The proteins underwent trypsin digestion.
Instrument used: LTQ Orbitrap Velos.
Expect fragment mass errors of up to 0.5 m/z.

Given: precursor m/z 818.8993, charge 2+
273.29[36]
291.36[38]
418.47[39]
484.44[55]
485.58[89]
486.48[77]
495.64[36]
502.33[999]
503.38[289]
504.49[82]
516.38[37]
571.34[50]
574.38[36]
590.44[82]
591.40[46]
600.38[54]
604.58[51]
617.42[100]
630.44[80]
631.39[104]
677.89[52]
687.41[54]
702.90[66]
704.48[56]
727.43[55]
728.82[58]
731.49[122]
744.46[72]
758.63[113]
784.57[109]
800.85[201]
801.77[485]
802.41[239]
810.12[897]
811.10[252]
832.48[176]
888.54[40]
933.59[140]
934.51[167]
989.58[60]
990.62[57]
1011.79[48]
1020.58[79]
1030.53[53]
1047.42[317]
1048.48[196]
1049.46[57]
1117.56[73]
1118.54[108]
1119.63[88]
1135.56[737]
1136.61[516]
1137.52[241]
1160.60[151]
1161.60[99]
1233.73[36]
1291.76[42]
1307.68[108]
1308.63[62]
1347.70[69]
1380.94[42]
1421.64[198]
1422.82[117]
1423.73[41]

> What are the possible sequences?
SKNFLNTTNDPNSGK (prob. 0.99)

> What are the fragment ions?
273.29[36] y3-H2O
291.36[38] y3
418.47[39] ?
484.44[55] y5-H2O
485.58[89] ?
486.48[77] ?
495.64[36] ?
502.33[999] y5
503.38[289] y5 iso1
504.49[82] ?
516.38[37] ?
571.34[50] ?
574.38[36] ?
590.44[82] b5
591.40[46] ?
600.38[54] y6-NH3
604.58[51] ?
617.42[100] y6
630.44[80] ?
631.39[104] ?
677.89[52] ?
687.41[54] b6-NH3
702.90[66] ?
704.48[56] b6
727.43[55] ?
728.82[58] ?
731.49[122] y7
744.46[72] ?
758.63[113] ?
784.57[109] ?
800.85[201] ?
801.77[485] ?
802.41[239] ?
810.12[897] precursor-H2O²⁺
811.10[252] ?
832.48[176] y8
888.54[40] b8-H2O
933.59[140] y9
934.51[167] ?
989.58[60] ?
990.62[57] ?
1011.79[48] ?
1020.58[79] b9
1030.53[53] y10-NH3
1047.42[317] y10
1048.48[196] y10 iso1
1049.46[57] ?
1117.56[73] b10-H2O
1118.54[108] b10-NH3
1119.63[88] b10-NH3 iso1
1135.56[737] b10
1136.61[516] b10 iso1
1137.52[241] ?
1160.60[151] y11
1161.60[99] y11 iso1
1233.73[36] ?
1291.76[42] ?
1307.68[108] y12
1308.63[62] y12 iso1
1347.70[69] ?
1380.94[42] ?
1421.64[198] y13
1422.82[117] y13 iso1
1423.73[41] ?